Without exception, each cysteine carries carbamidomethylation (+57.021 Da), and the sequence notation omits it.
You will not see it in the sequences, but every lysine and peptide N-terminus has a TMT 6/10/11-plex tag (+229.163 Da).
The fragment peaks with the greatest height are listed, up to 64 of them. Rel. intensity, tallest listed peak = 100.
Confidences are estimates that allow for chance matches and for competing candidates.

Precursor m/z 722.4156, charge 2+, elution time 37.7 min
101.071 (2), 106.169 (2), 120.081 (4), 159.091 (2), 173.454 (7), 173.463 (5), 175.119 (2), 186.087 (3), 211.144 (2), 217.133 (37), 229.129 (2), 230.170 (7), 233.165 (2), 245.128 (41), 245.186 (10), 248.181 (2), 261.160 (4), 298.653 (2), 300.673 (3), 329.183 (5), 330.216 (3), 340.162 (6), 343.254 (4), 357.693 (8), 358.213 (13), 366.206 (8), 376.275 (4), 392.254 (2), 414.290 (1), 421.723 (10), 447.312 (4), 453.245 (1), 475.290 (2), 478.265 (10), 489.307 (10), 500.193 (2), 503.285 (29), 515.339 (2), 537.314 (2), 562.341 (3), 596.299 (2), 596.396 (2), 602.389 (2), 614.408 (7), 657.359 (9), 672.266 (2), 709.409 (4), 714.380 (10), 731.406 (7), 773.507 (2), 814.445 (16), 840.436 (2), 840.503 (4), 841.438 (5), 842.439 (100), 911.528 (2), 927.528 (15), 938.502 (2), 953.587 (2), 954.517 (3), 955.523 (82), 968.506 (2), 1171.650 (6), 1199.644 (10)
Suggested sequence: LCPGGQLPFLL (confidence 0.99)
Theoretical neutral mass: 1442.8158 Da
Share of listed intensity explained: 76%
Backbone bonds with an ion: 8 of 10
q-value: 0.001
Source protein: Chloride intracellular channel protein 1 (CLIC1, O00299)
Protein positions: 58-68
Observed mass: 1442.817 Da
Termini: one end was not made by the enzyme
Order taken from the database: P3-G4
Ion assignments:
ion	m/z
imm. Q	101.07
imm. F	120.08
GQ internal	186.09
LP internal	211.14
PF-CO internal	217.13
tag ion	230.17
FL-CO internal	233.17
PF internal	245.13
y2+	245.19
FL internal	261.16
PGGQ internal	340.16
b1+	343.25
LPF internal	358.21
y3+	392.25
PGGQL internal	453.25
a2+	475.29
y4+	489.31
b2+	503.29
y5+	602.39
b4+	657.36
b5+	714.38
a6+	814.45
b6+	842.44
a7+	927.53
b7-NH3+	938.50
b7+	955.52
a9+	1171.65
b9+	1199.64

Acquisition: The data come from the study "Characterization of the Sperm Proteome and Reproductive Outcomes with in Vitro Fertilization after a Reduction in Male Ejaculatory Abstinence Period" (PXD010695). Sample from Homo sapiens. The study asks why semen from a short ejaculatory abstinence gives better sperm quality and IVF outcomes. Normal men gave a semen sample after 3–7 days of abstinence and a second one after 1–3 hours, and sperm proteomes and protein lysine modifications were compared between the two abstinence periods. The sample: material: sperm from semen; clinical group: normal. Protease for the digest: trypsin. Which instrument and fragmentation? Orbitrap Fusion and HCD.